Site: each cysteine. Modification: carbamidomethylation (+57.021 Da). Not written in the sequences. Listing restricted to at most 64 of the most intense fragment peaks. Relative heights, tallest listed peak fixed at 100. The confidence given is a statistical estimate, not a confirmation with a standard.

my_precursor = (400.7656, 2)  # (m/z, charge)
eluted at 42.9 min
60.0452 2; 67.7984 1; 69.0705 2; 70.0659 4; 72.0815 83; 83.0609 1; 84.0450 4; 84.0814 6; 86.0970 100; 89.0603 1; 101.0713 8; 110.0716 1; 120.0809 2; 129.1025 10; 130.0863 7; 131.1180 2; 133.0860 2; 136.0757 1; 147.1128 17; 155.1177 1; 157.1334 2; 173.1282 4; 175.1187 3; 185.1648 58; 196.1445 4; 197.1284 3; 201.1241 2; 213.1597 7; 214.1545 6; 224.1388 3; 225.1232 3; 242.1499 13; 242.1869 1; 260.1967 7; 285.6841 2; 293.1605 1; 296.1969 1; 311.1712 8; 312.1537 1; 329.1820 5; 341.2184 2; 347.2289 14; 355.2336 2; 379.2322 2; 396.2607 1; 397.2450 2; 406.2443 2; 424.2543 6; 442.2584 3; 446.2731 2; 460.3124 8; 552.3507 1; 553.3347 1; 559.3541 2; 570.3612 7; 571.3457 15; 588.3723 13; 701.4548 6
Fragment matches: 60.0452: Imm-S | 72.0815: Imm-V | 84.0450: Imm-Q-NH3 | 84.0814: Imm-K-NH3 | 86.0970: Imm-L/I | 101.0713: Imm-Q | 129.1025: y1-H2O | 130.0863: y1-NH3 | 147.1128: y1 | 173.1282: internal LS-CO | 185.1648: a2 | 201.1241: internal LS | 213.1597: b2 | 214.1545: internal IQ-CO | 242.1499: internal IQ | 242.1869: y2-H2O | 260.1967: y2 | 285.6841: y5-H2O^2 | 311.1712: internal QLS-H2O | 329.1820: internal QLS | 341.2184: b3 | 347.2289: y3 | 355.2336: internal IQL | 460.3124: y4 | 570.3612: y5-H2O | 571.3457: y5-NH3 | 588.3723: y5 | 701.4548: y6
ID: VIQLSIK, probability 99%
Mods: none
Molecular formula: C37H69N9O10
Calculated mass: 799.5167 Da
Error: -0.1 ppm
Neutral mass: 799.517 Da
Order taken from the database: none

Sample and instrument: Proteins were subjected to digestion with trypsin. Mass spectrometer: Q Exactive. Fragmentation method: HCD.